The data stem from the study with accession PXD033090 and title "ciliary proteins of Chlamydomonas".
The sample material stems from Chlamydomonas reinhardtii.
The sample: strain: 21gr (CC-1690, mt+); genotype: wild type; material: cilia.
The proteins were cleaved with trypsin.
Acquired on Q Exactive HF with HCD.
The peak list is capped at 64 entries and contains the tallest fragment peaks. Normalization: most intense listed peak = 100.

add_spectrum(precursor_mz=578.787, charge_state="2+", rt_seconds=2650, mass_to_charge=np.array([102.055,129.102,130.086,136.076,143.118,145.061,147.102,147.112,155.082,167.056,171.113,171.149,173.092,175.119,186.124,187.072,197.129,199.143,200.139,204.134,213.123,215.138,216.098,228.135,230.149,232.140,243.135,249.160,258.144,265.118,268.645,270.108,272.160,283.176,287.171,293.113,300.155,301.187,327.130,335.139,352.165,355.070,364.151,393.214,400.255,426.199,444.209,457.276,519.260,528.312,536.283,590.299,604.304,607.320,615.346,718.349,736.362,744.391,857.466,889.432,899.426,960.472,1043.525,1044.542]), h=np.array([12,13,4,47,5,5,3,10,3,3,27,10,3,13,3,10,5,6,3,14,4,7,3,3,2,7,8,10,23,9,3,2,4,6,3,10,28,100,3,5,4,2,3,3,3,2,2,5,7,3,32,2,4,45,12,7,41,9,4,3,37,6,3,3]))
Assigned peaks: 175.12 (y1 +R) | 536.28 (y4 +PTY) | 607.32 (y5 +A) | 736.36 (y6 +E) | 899.43 (y7 +Y) | 145.06 (b2 +SG) | 258.14 (b3 +L) | 519.26 (y4-NH3) | 590.30 (y5-NH3) | 230.15 (a3) | 364.15 (internal YEA) | 102.06 (imm. E) | 136.08 (imm. Y)
Best match: SGLYEAPTYR, 0.99
Mods: none
Formula: C52H77N13O17
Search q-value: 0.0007
Measured neutral mass: 1155.559 Da
Probably mixed in: LGELESAGVPGK [z=2] - 147.11 (y1) | 171.11 (b2) | 204.13 (y2) | 300.16 (b3) | 301.19 (y3) | 400.26 (y4) | 457.28 (y5) | 528.31 (y6) | 615.35 (y7) | 744.39 (y8)